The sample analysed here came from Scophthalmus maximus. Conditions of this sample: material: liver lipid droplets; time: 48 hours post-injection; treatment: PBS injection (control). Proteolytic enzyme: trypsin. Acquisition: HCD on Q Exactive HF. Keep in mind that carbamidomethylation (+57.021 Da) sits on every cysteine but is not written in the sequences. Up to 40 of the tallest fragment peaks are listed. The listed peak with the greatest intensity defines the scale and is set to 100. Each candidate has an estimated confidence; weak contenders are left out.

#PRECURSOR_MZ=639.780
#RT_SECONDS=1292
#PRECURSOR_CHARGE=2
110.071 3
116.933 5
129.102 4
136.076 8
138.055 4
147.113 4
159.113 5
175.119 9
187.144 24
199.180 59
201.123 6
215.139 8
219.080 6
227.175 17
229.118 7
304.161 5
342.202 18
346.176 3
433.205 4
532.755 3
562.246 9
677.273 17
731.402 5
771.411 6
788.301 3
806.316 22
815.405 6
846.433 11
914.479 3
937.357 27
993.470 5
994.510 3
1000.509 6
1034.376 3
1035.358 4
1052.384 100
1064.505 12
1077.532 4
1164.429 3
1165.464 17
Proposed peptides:
  LLDMEDEEER (almost certain, 99%)
Modified residues: none
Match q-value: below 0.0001
Observed mass: 1277.545 Da
Order not shown by the fragments: none
Annotated peaks: 1052.384 is y8, 199.180 is a2, 937.357 is y7, 806.316 is y6, 342.202 is b3, 677.273 is y5, 227.175 is b2, 1165.464 is y9, 175.119 is y1, 562.246 is y4, 229.118 is internal LD, 201.123 is internal LD-CO, 304.161 is y2, 433.205 is y3, 1035.358 is y8-NH3, 788.301 is y6-H2O, 1034.376 is y8-H2O